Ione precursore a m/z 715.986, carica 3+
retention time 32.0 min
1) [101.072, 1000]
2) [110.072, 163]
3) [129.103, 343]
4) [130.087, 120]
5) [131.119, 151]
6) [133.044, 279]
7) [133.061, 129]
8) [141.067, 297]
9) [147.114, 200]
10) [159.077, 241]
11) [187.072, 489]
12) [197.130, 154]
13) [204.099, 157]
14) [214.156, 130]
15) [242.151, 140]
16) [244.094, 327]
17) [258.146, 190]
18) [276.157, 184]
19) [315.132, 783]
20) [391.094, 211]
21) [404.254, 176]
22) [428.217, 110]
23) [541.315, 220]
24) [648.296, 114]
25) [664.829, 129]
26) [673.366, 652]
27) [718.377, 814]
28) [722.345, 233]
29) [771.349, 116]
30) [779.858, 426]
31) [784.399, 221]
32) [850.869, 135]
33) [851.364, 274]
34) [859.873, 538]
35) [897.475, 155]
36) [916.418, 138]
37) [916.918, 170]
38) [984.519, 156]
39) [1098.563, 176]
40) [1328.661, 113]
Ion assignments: 101.072 [imm Q], 315.132 [b(3)], 859.873 [y(14)++], 187.072 [b(2)], 779.858 [y(13)++], 129.103 [y(1)-H2O], 244.094 [int. DQ], 133.044 [imm C(cam)], 851.364 [y(14)-NH3++], 159.077 [a(2)], 722.345 [y(12)++], 784.399 [y(6)], 541.315 [y(4)], 391.094 [int. C(cam)N(deam)D], 147.114 [y(1)], 258.146 [y(2)-H2O], 276.157 [y(2)], 404.254 [y(3)], 1098.563 [y(9)], 916.918 [y(15)++ isotope], 110.072 [imm H], 984.519 [y(8)], 242.151 [int. QL], 916.418 [y(15)++], 850.869 [y(14)-H2O++], 214.156 [int. QL-CO], 664.829 [y(11)++], 130.087 [y(1)-NH3], 771.349 [y(13)-NH3++], 1328.661 [y(11)], 428.217 [b(4)]
Peptide call: ADQLC(cam)N(deam)DTENSLNEHKEK
Confidence: 99%
Modifications: carbamidomethylation on C5 and deamidation on N6 | Chemical formula: C85H136N26O37S | Calculated monoisotopic mass: 2144.9280 Da | Bond coverage: 13 of 17 | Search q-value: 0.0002 | Protein's organism: Candida albicans | Precursor neutral mass: 2144.936 Da | Order not fixed by the main ion series: A1-D2, T8-E9, S11-L12, N13-E14

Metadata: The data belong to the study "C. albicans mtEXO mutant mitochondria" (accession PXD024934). Source organism: Candida albicans. Sample conditions: material: isolated mitochondria; extract: FASP trypsin digest. Proteins were subjected to digestion with trypsin. Data were collected with HCD fragmentation on LTQ Orbitrap Elite.